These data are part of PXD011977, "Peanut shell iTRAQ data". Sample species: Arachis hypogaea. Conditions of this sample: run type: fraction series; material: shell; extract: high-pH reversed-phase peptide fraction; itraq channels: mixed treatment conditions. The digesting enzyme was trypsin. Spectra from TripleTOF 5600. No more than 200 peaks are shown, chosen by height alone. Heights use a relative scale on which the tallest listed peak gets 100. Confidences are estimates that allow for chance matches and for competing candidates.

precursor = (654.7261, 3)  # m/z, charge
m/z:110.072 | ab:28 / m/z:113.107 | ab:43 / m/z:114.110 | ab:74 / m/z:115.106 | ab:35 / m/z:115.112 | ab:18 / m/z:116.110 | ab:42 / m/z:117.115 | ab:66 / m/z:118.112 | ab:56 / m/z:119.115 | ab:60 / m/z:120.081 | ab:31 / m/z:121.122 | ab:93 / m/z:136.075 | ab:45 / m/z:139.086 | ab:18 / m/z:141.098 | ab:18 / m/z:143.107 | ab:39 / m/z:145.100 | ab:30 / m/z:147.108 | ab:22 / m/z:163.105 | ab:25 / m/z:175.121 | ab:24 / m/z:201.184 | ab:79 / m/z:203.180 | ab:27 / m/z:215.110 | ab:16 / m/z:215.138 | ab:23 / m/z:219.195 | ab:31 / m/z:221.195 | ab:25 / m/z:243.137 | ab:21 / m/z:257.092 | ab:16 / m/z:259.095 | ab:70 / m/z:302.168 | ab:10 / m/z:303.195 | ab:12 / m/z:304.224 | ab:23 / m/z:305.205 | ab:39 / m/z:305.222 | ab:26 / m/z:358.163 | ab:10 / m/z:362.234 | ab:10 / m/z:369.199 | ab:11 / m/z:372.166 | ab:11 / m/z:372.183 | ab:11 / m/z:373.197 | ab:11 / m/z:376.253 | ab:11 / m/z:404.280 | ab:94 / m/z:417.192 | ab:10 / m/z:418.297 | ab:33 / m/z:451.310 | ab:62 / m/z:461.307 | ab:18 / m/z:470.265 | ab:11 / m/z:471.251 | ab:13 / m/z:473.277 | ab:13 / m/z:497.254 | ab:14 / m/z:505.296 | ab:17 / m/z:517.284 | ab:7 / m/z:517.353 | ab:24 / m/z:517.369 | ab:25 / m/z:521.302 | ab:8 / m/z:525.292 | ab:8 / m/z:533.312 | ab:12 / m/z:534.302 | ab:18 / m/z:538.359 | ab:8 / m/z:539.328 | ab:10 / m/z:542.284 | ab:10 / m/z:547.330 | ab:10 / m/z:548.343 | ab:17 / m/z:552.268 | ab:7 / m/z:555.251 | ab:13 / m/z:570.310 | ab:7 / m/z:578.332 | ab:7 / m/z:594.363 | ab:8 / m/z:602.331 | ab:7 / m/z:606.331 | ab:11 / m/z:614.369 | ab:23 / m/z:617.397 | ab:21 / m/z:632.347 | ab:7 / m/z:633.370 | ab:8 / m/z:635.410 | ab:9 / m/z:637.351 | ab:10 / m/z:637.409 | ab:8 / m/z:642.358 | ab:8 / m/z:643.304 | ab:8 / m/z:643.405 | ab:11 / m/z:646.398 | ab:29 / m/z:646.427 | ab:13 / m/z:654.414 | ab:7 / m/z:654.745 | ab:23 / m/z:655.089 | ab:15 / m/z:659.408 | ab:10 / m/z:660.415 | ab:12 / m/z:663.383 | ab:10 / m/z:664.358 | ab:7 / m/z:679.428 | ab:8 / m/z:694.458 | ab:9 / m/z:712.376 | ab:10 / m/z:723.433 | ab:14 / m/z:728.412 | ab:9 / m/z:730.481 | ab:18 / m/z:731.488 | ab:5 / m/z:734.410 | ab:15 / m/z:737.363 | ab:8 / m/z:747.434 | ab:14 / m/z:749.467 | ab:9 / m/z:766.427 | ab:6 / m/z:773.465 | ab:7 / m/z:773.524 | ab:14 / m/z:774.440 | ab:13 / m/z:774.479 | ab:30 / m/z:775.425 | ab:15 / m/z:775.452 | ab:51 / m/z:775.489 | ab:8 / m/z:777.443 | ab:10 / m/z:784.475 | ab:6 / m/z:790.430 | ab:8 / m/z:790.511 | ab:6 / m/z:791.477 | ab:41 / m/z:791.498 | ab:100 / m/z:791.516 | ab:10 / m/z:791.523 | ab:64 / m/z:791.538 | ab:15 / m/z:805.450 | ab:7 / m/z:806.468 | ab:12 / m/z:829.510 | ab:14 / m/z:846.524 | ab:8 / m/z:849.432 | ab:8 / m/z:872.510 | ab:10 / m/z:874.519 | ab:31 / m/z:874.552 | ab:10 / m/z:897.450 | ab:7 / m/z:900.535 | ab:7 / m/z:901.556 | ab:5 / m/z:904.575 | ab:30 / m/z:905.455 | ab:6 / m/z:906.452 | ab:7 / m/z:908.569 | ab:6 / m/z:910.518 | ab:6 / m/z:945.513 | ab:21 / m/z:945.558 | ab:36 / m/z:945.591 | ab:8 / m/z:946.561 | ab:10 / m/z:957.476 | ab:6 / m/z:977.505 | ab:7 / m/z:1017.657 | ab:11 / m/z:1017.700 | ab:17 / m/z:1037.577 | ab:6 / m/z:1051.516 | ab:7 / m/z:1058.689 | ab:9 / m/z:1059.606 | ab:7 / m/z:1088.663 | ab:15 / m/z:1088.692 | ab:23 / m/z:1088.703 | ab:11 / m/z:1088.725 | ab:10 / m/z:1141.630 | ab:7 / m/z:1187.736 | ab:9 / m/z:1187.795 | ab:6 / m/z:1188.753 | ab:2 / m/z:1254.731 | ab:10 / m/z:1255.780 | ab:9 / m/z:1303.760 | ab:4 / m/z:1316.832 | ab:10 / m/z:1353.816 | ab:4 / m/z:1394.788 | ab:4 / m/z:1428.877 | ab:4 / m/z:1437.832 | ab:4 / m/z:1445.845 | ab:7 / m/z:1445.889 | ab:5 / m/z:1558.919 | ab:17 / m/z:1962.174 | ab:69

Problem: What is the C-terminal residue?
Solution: R = arginine.

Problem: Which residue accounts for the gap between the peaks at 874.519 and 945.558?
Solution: Difference 71.039, in line with alanine (A) (residue mass 71.037).

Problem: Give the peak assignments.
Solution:
- y1, 175.121
- y3, 694.458
- y4, 791.498
- y5, 904.575
- y6, 1017.657
- y7, 1088.703
- y8, 1187.795
- y9, 1316.832
- y10, 1445.845
- y10++, 723.433
- y11, 1558.919
- b1, 404.280
- b2, 517.369
- b3, 646.398
- b4, 775.452
- b5, 874.519
- b6, 945.558
- y4-NH3, 774.479
- a5, 846.524
- parent+++, 654.745
- reporter, 113.107
- reporter, 114.110
- reporter, 115.106
- reporter, 115.112
- reporter, 116.110
- reporter, 117.115
- reporter, 118.112
- reporter, 119.115
- reporter, 121.122
- b6 13C, 946.561

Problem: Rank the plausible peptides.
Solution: (+304.21)-VLEEVALIPSK(+304.21)R
Estimated confidence: firm, 99%

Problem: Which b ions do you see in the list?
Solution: b1, b2, b3, b4, b5 and b6.